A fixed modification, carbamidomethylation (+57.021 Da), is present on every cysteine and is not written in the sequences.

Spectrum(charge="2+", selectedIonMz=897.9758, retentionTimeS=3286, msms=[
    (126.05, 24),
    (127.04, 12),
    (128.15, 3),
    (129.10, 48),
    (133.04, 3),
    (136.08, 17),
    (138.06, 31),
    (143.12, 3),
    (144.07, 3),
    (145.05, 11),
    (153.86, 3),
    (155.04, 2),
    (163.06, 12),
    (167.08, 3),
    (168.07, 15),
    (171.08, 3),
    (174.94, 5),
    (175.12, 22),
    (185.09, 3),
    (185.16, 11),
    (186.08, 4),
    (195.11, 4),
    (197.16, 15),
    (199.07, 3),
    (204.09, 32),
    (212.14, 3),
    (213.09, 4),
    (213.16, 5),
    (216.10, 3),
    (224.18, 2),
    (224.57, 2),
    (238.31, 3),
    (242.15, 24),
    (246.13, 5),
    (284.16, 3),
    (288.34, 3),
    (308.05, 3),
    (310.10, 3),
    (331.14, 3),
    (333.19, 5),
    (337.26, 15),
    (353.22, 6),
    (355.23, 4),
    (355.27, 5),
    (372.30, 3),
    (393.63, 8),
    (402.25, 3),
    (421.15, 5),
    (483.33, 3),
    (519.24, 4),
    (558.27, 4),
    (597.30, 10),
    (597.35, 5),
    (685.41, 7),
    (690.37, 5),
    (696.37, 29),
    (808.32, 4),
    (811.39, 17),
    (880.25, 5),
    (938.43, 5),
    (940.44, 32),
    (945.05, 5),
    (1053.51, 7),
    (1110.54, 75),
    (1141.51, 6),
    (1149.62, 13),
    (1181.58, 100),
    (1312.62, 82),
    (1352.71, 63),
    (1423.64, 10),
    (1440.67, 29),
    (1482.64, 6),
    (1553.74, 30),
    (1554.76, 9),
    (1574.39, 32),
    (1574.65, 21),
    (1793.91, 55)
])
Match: KLLQMAGIEDVYTSAR (confidence 99%)
Molecular formula: C78H131N21O25S; Calculated monoisotopic mass: 1793.9346 Da; Precursor mass error: +1.4 ppm; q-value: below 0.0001; Protein: Small ribosomal subunit protein uS5 (G4VH46); Protein positions: 193-208; Measured neutral mass: 1793.937 Da
Assigned peaks: imm Y 136.08 | y1 175.12 | b2-H2O 224.18 | int(LQ) 242.15 | int(QMA) 331.14 | y3 333.19 | b3-H2O 337.26 | int(LLQ) 355.23 | b3 355.27 | b4 483.33 | y5 597.30 | b5-NH3 597.35 | b6 685.41 | y6 696.37 | y7 811.39 | y8 940.44 | y9 1053.51 | y10 1110.54 | y11 1181.58 | y12 1312.62 | y13-NH3 1423.64 | y13 1440.67

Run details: Organism of origin: Schistosoma mansoni. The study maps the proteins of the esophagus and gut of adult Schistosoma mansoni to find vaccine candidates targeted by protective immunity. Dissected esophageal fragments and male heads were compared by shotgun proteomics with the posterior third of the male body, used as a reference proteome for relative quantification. Sample conditions: material: esophageal fragment; time: adult, 45 days after mouse infection. Protease used: trypsin.